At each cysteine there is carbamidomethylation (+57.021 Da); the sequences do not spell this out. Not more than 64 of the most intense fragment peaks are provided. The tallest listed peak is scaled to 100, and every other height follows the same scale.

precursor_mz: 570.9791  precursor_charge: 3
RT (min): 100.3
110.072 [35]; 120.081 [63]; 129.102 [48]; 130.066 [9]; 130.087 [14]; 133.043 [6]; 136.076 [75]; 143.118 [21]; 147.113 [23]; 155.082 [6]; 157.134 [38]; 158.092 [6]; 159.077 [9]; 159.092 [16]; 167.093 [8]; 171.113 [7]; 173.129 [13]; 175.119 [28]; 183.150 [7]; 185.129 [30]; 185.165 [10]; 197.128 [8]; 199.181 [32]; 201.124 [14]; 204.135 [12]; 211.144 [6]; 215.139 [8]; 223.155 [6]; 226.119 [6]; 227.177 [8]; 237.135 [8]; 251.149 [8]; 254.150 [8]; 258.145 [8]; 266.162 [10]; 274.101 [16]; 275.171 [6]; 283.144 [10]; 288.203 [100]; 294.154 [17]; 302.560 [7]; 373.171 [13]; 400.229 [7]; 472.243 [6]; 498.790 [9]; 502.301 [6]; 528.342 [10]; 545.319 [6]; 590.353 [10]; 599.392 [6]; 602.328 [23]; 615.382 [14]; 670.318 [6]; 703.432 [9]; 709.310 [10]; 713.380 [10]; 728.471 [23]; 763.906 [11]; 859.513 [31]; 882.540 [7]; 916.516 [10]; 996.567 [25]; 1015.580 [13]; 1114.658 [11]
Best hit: IATGGTDVHMLLVDLR
Confidence: 0.99
Alternatives: none close
Formula: C74H127N21O23S
Calculated mass: 1709.9134 Da
Precursor error: +1.2 ppm
Cleavages seen: 9 of 15
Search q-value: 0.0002
Precursor neutral mass: 1709.915 Da
Residues the ladder does not order: I1-A2, G4-V8, V13-D14
Peak annotations: {"175.119": "y1", "288.203": "y2", "502.301": "y4", "615.382": "y5", "728.471": "y6", "859.513": "y7", "996.567": "y8", "498.790": "y8^2+", "713.380": "y13^2+", "763.906": "y14^2+", "185.129": "b2", "158.092": "y1-NH3", "157.134": "a2", "274.101": "int GTD", "373.171": "int GTDV", "110.072": "imm(H)"}

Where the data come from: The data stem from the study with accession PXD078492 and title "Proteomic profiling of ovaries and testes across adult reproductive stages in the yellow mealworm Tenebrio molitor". The sample comes from Tenebrio molitor. Sample details: material: ovary; time: 1 days post-eclosion. Peptides were produced with trypsin as the protease. Spectra were acquired by HCD fragmentation; the instrument was Q Exactive HF.